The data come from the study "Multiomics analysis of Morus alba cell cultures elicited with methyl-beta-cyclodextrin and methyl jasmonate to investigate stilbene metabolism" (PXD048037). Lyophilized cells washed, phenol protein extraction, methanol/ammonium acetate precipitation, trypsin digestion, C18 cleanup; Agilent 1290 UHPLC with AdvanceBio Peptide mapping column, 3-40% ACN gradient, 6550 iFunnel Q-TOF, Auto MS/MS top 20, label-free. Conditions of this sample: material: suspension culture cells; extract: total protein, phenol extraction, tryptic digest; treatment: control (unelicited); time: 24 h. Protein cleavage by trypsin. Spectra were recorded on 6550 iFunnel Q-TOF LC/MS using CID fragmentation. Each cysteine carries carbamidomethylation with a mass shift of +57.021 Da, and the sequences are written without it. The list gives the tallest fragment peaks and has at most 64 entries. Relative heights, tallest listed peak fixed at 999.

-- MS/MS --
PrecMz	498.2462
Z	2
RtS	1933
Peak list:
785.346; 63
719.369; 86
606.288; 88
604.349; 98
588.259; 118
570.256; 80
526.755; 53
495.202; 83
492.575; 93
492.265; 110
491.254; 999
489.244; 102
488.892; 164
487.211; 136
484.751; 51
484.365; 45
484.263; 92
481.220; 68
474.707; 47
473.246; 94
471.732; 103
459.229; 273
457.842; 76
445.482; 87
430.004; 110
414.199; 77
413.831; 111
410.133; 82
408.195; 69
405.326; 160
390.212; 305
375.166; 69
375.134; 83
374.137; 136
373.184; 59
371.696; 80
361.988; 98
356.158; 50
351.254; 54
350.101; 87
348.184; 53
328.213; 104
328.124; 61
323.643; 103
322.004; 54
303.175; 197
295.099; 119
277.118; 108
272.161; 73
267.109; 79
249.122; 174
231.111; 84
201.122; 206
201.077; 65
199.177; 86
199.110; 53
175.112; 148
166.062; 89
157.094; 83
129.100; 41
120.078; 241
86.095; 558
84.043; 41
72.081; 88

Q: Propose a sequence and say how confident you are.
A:
1. EFDITSQR | 0.99

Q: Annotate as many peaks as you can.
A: 86.10 Imm-L/I, 120.08 Imm-F, 249.12 a(2), 277.12 b(2), 303.18 y(2), 373.18 y(3)-NH3, 374.14 b(3)-H2O, 390.21 y(3), 473.25 y(4)-H2O, 487.21 b(4)-H2O, 489.24 p-H2O^2, 491.25 y(4), 588.26 b(5)-H2O, 604.35 y(5), 606.29 b(5), 719.37 y(6)

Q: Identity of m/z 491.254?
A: Identity of m/z 491.254: y(4) - the last 4 residues (TSQR), charge 1+.

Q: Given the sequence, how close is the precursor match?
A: Compared with the calculated m/z (498.2433), the error amounts to +5.9 ppm.